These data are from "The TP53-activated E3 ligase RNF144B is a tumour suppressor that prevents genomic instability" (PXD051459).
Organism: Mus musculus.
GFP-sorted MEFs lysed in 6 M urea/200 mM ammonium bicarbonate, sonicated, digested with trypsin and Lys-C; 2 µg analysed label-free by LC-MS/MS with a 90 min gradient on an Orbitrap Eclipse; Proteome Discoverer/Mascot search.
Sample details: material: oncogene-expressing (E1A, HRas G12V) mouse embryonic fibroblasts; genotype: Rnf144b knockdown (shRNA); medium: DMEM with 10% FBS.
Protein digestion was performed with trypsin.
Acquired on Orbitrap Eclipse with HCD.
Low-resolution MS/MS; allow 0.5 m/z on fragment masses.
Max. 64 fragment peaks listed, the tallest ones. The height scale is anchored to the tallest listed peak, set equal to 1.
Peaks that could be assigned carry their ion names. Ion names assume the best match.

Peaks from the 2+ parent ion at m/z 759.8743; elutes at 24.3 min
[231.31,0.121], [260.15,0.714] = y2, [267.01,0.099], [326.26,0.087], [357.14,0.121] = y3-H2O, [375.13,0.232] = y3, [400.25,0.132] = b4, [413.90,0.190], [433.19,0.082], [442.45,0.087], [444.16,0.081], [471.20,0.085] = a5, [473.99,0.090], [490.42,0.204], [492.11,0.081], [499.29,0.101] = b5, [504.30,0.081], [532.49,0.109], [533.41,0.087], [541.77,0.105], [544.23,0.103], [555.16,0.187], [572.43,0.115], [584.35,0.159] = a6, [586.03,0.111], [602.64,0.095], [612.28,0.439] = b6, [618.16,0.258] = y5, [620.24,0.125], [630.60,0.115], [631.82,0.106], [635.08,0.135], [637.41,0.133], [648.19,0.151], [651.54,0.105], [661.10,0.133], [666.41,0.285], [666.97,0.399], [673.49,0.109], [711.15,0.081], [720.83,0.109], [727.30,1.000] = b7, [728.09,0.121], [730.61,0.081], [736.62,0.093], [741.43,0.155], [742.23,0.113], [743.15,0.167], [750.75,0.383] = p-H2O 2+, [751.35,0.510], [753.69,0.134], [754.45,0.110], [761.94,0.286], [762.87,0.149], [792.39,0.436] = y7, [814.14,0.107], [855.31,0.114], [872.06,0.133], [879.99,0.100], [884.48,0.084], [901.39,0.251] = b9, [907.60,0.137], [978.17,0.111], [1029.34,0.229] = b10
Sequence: RGGEVLDSSQDDIK
Conf.: 0.99
Competing matches: none
Mods: none
Chemical formula: C61H103N19O26
Calculated monoisotopic mass: 1517.7322 Da
Error: +1.2 ppm
Cleavages seen: 8 of 13
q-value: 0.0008